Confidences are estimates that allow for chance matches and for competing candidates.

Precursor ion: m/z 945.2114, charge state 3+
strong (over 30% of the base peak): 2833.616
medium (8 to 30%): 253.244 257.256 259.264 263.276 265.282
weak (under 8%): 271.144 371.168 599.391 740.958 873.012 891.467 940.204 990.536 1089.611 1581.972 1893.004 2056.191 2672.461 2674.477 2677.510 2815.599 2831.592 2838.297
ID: (tmtpro)-MNNINVVYTPWSNLK(tmtpro)K(tmtpro)
Probability: 90%
Calculated monoisotopic mass: 2832.6142 Da
Mass error: -0.6 ppm
Explained peaks: y5(2+) = 599.391, y7(2+) = 740.958, y9(2+) = 873.012, b5 = 891.467, b6 = 990.536, b7 = 1089.611, y8 = 1581.972, precursor = 2833.616

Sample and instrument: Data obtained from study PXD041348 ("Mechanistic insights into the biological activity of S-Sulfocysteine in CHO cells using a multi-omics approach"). This sample is of Cricetulus griseus origin. The sample: run type: fraction series; strain: CHO-K1 GS; material: cells; extract: tryptic peptides, high pH reversed-phase fraction; fraction: fraction 4. Digested with trypsin. Instrument for these spectra: timsTOF Pro.